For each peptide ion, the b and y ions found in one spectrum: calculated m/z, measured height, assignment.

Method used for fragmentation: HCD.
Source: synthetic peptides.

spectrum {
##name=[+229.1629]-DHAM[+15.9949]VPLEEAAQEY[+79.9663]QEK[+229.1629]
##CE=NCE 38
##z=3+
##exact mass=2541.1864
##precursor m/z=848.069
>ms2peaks
350.668[1000] "b4^2",
400.202[930] "b5^2",
799.397[910] "b5",
376.276[890] "y1",
700.329[660] "b4",
633.377[400] "y3",
876.407[380] "y4",
553.293[350] "b3",
277.150[310] "b3^2",
634.313[310] "b9^2",
482.256[300] "b2",
448.729[260] "b6^2",
569.792[260] "b8^2",
1005.449[170] "y5",
345.197[160] "b1",
1204.545[140] "y7",
669.832[130] "b10^2",
1009.534[80] "b7",
241.632[70] "b2^2",
1275.582[60] "y8",
1138.576[50] "b8",
1338.656[50] "b10",
1267.619[40] "b9",
1409.693[30] "b11",
705.350[20] "b11^2",
1404.625[20] "y9",
317.192[10] "y3^2",
567.258[10] "y6^2",
1533.667[10] "y10"
}

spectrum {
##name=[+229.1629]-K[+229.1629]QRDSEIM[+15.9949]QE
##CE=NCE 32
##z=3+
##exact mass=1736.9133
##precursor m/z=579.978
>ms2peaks
731.908[1000] "b8^2",
658.390[930] "b7^2",
601.848[720] "b6^2",
493.811[330] "b4^2",
148.060[240] "y1",
795.937[180] "b9^2",
276.119[160] "y2",
423.154[110] "y3"
}

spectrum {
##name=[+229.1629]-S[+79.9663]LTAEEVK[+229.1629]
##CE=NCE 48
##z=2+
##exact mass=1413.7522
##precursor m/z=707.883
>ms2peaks
376.276[1000] "y1",
475.344[500] "y2",
604.387[220] "y3",
397.169[210] "b1",
733.429[140] "y4",
804.466[110] "y5",
905.514[70] "y6",
1018.598[20] "y7"
}

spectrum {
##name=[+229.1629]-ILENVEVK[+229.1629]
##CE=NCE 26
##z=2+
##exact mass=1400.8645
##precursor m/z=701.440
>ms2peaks
343.254[1000] "b1",
1059.625[830] "y7",
376.276[720] "y1",
475.344[650] "y2",
927.535[610] "b6",
585.381[600] "b3",
817.498[590] "y5",
604.387[490] "y3",
456.338[470] "b2",
798.492[400] "b5",
1026.603[360] "b7",
946.541[340] "y6",
703.455[260] "y4",
699.424[250] "b4"
}

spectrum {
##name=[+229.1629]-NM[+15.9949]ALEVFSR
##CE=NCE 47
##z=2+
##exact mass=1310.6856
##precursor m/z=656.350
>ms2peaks
175.119[1000] "y1",
344.213[610] "b1",
508.288[550] "y4",
562.286[270] "b3",
821.452[270] "y7",
262.151[230] "y2",
491.249[170] "b2",
409.219[160] "y3",
804.412[120] "b5",
750.414[110] "y6",
637.330[100] "y5",
675.370[80] "b4"
}

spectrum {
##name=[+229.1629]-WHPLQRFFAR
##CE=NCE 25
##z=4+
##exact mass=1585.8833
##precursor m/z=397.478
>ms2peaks
517.798[1000] "y8^2",
345.535[930] "y8^3",
469.272[460] "y7^2",
553.308[390] "b2",
412.730[310] "y6^2",
277.158[140] "b2^2",
416.250[140] "b1",
175.119[40] "y1",
246.156[30] "y2",
540.293[30] "y4",
586.328[20] "y9^2",
348.701[10] "y5^2",
349.873[10] "b6^3",
382.226[10] "b4^2",
391.221[10] "y9^3"
}

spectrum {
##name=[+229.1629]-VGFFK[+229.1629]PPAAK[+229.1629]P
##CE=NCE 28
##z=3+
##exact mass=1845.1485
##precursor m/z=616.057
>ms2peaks
616.384[1000] "b7^2",
519.331[30] "b5^2",
809.508[10] "y6"
}

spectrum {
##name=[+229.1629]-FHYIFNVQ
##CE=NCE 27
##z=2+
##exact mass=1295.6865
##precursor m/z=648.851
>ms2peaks
526.282[1000] "b6^2",
575.816[540] "b7^2",
790.445[220] "b4",
469.260[180] "b5^2",
395.726[170] "b4^2",
1051.556[170] "b6",
246.145[160] "y2",
677.361[160] "b3",
147.076[150] "y1",
937.513[130] "b5",
514.298[90] "b2",
1150.625[90] "b7",
507.256[50] "y4"
}

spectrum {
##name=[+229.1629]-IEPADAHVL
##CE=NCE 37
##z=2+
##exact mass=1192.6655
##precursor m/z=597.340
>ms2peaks
826.451[1000] "b6",
755.414[740] "b5",
472.297[310] "b2",
482.258[310] "b7^2",
343.254[90] "b1",
368.229[60] "y3",
640.387[50] "b4",
231.170[40] "y2",
531.793[40] "b8^2",
439.266[30] "y4",
963.510[20] "b7",
569.350[10] "b3"
}